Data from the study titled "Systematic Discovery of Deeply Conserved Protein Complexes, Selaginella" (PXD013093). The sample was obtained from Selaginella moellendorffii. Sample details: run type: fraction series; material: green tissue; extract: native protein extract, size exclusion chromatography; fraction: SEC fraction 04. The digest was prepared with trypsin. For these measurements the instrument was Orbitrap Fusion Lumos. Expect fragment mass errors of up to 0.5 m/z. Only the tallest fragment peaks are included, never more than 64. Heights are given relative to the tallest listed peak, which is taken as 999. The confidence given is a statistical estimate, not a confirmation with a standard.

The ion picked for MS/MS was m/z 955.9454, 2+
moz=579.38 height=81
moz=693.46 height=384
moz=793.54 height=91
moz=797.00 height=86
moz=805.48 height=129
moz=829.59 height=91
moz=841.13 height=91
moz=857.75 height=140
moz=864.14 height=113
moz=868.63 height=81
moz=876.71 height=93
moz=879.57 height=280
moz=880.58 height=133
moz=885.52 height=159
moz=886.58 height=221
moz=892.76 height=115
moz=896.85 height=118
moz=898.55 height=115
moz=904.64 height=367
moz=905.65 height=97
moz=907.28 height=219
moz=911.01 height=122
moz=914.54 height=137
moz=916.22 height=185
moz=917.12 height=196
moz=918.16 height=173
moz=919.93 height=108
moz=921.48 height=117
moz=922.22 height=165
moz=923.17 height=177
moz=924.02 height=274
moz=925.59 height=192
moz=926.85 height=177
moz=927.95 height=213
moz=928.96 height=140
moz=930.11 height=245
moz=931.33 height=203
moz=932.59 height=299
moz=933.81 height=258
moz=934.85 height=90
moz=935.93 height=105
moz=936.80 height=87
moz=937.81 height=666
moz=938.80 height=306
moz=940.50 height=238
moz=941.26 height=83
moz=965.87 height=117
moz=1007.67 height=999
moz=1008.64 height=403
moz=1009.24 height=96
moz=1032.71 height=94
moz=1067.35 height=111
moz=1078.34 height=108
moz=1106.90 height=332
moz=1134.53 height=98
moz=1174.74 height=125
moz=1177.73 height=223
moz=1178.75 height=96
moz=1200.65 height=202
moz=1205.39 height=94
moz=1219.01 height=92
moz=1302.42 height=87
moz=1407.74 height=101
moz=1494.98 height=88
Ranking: {"MVGESTEAVGASVGGGSSSNK": "strong"}
Formula: C75H127N23O33S
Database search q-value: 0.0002
Residues whose order the peaks leave open: M1-V2, G3-E4, T6-E7, G10-A11, S12-V13, G16-K21
Peak identities:
  1007.67 y12
  1008.64 y12 13C
  693.46 y8
  904.64 b9
  1106.90 y13
  932.59 y11-H2O
  879.57 y10
  1177.73 y14
  886.58 b9-H2O
  1200.65 b13-H2O
  880.58 y10 13C
  805.48 b8
  1407.74 y16
  905.65 b9 13C
  1178.75 y14 13C
  1032.71 b11
  841.13 y19(2+)
  1494.98 y17
  579.38 y6